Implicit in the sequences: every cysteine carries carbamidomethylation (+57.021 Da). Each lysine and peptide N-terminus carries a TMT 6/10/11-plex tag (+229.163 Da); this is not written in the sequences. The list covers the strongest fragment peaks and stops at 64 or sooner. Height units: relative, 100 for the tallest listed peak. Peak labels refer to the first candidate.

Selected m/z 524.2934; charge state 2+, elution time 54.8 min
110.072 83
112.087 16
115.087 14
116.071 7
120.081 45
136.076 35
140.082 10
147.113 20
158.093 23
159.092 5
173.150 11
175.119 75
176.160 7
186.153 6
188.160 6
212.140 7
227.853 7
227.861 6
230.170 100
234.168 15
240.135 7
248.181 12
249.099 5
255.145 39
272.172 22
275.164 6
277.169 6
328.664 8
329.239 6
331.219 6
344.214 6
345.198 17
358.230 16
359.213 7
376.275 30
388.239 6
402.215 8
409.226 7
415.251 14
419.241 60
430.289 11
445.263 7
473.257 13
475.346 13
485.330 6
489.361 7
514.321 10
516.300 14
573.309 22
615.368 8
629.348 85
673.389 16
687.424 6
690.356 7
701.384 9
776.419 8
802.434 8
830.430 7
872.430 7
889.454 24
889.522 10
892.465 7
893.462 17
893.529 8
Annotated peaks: {"y1 +R": 175.119, "y2 +P": 272.172, "y3 +F": 419.241, "y6 +GVD": 690.356, "b1 +Q": 358.230, "b2 +G": 415.251, "b3 +V": 514.321, "b4 +D": 629.348, "b5 +F": 776.419, "y1-NH3": 158.093, "y2-NH3": 255.145, "y3-NH3": 402.215, "Imm-R-NH3": 112.087, "Imm-F": 120.081, "cleaved tag": 230.170}
Best candidate: QGVDFPR, probability 0.99
Modifications: only the fixed ones; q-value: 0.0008; Order taken from the database: none

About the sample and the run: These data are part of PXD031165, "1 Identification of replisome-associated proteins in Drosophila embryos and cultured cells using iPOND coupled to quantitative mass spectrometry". The sample was taken from Drosophila melanogaster. Digestion: trypsin. MS/MS fragmentation: HCD.